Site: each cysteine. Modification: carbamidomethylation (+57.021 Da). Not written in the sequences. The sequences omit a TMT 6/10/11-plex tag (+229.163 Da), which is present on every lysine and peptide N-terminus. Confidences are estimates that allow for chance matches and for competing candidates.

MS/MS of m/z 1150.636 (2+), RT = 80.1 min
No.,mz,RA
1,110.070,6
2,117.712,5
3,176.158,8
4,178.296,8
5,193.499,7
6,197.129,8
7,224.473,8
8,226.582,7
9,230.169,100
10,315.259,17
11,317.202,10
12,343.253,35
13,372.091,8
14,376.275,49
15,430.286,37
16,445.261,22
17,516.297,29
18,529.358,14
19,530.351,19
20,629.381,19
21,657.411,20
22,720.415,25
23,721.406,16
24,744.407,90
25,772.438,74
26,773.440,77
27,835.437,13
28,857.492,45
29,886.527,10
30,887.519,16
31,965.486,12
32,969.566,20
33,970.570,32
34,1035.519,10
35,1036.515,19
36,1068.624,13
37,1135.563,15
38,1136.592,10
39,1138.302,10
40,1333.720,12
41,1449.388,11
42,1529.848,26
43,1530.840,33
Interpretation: LSVQDPVVVVAEDSQEK
Match probability: 0.99
Modified residues: only the fixed ones | Molecular formula: C95[13C]8H172N22[15N]2O34 | Monoisotopic mass: 2299.2677 Da | Backbone bonds with an ion: 9 of 16 | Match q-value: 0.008 | Protein match: Solute carrier family 38 member 10 (Slc38a10, Q5I012) | Species: Mus musculus
Explained peaks:
intact tag: 230.169
a1: 315.259
b1: 343.253
y1: 376.275
b2: 430.286
b3: 529.358
b4: 657.411
y4: 720.415
b5: 772.438
y5: 835.437
y7: 1035.519

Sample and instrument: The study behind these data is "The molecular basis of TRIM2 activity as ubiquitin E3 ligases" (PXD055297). Species in the dataset: Homo sapiens and Mus musculus. Sample details: method: TMT isobaric labelling, high pH reversed-phase fractionation, nanoLC-MS/MS DDA; fraction: fraction 10. Protein cleavage by trypsin. The method of fragmentation was HCD.